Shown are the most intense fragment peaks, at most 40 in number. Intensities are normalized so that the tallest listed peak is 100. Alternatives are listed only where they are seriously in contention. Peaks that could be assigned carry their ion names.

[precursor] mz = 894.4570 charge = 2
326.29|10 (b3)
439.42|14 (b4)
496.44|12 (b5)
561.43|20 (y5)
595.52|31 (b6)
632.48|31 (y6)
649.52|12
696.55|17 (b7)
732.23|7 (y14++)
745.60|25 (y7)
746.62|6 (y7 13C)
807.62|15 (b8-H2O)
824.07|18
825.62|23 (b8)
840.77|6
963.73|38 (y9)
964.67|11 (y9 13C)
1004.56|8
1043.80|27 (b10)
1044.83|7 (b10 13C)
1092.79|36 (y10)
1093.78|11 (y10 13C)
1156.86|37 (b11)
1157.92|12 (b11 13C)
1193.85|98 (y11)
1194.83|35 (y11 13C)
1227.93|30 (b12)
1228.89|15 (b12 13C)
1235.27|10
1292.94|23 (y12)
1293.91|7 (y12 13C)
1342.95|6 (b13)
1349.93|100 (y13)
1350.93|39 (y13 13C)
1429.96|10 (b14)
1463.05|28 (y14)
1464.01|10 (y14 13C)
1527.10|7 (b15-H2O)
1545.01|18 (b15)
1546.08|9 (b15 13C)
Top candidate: DPILGVTEAFLADSDPK
Estimated confidence: very strong
Mass error: +0.3 ppm
Matched intensity: 94%
Bonds covered: 12 of 16
Measured neutral mass: 1786.899 Da
Residues whose order the peaks leave open: D1-I3, A9-F10, P16-K17

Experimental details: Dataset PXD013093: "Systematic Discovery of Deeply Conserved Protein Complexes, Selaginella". Sample species: Selaginella moellendorffii. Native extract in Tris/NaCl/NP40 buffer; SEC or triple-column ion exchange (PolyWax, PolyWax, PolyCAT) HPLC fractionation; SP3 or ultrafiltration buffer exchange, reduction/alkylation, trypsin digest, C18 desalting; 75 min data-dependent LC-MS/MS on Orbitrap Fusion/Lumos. The sample: run type: fraction series; material: green tissue; extract: native protein extract, size exclusion chromatography; fraction: SEC fraction 23. Enzyme: trypsin. Run on Orbitrap Fusion Lumos. MS2 resolution: low (0.5 m/z tolerance).